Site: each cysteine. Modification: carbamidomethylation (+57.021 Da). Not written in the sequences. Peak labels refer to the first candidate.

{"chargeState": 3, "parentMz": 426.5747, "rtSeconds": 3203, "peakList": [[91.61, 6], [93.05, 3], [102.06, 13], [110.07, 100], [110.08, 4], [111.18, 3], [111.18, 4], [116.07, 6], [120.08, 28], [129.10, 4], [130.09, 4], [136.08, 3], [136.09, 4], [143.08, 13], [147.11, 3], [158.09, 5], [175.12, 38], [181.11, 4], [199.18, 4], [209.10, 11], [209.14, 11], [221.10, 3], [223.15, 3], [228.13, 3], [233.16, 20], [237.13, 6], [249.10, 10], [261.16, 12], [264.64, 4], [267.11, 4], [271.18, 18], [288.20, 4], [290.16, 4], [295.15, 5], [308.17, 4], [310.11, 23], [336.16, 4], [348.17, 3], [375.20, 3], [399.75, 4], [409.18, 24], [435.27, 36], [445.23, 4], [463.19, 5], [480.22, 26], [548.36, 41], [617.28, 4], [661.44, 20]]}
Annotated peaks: 102.06 Imm-E, 110.07 Imm-H, 120.08 Imm-F, 158.09 y1-NH3, 175.12 y1, 181.11 internal-AH-CO, 209.10 internal-AH, 209.14 internal-HV-CO, 233.16 internal-LF-CO, 237.13 internal-HV, 261.16 internal-LF, 271.18 y2-NH3, 288.20 y2, 308.17 internal-HVA, 310.11 b2, 399.75 y6++, 409.18 b3, 435.27 y3, 445.23 internal-HVAH, 480.22 b4, 548.36 y4, 617.28 b5, 661.44 y5
Sequence: (carb)-EHVAHLLFLR - possible
Neutral mass: 1276.702 Da

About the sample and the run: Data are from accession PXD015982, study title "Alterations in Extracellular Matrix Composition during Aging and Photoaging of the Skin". This one is from Homo sapiens. Digestion enzyme: trypsin. Instrument of acquisition: LTQ Orbitrap Velos.